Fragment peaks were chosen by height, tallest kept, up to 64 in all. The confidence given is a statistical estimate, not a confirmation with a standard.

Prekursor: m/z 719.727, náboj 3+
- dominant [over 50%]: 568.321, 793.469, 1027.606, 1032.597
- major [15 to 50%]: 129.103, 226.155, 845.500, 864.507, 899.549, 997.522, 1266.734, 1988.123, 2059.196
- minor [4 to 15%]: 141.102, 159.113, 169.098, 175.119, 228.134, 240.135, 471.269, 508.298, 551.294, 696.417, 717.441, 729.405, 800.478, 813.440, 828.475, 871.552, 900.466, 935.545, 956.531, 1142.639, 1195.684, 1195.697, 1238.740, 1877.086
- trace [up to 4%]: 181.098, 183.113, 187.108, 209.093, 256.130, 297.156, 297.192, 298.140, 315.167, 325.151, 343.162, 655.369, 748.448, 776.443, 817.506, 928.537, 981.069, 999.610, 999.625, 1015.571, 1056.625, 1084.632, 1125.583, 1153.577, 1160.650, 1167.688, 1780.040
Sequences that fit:
- VT(ph)PPRPAVVQPAAPKPPAQR (secure)
Modifications: phosphorylation on T2
Chemical formula: C94H158N29O27P
Calculated mass: 2156.1620 Da
Matched intensity: 70%
Bonds covered: 11 of 19
Order not shown by the fragments: V1-T2, P4-V9, P17-Q19
Assigned peaks: 141.102 = internal PA-CO, 169.098 = internal PA, 175.119 = y1, 183.113 = b2-H3PO4, 226.155 = internal PK, 228.134 = internal VQ, 240.135 = internal PAA, 297.156 = internal QPA, 297.192 = internal APK, 471.269 = y4, 551.294 = y5-NH3, 568.321 = y5, 696.417 = y6, 776.443 = y7-NH3, 793.469 = y7, 800.478 = b8-H3PO4, 864.507 = y8, 899.549 = b9-H3PO4, 935.545 = y9, 997.522 = b9, 1015.571 = y10-NH3, 1027.606 = b10-H3PO4, 1032.597 = y10, 1125.583 = b10, 1160.650 = y11, 1195.697 = b12-H3PO4, 1266.734 = b13-H3PO4, 1780.040 = y17, 1877.086 = y18

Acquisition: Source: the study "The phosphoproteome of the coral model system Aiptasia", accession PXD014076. Sample organism: Exaiptasia diaphana. Experimental condition: material: whole anemones; extract: TiO2 phosphopeptide enrichment after high pH fractionation. enzyme=trypsin. Fragments with a clear isotope pattern were recalculated as singly charged ions.